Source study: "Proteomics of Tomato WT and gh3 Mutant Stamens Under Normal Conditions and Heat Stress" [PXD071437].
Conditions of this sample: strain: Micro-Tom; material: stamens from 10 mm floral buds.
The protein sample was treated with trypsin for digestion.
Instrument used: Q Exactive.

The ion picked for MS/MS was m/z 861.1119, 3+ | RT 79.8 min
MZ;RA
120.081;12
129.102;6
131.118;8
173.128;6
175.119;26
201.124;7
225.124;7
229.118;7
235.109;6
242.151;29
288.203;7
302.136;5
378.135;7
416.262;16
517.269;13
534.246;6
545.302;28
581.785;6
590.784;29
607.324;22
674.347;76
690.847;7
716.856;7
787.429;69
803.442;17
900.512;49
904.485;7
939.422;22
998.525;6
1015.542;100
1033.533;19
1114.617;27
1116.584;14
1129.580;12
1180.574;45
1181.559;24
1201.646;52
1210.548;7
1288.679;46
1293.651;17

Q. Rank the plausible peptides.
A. IQVEHPVTEM[+15.9949]ISSVDLIEEQIR - firm, 99%

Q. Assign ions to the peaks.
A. y1 175.119; y2 288.203; y3 416.262; y4 545.302; y5 674.347; y6 787.429; y7 900.512; y8 1015.542; y9 1114.617; y10 1201.646; y11 1288.679; b2 242.151; b5 607.324; b7 803.442; b8 904.485; b9 1033.533; b9^2 517.269; b10 1180.574; b10^2 590.784; b11 1293.651; b12^2 690.847; y8-NH3 998.525; b2-NH3 225.124; b10-H2O^2 581.785; VT-CO internal 173.128; VT internal 201.124; VE internal 229.118; SVD internal 302.136; TEM[+15.9949] internal 378.135

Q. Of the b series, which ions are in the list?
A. b2, b5, b7, b8, b9, b10, b11 and b12.

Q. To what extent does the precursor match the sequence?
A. The calculated value is m/z 861.1108, and the resulting error is +1.3 ppm.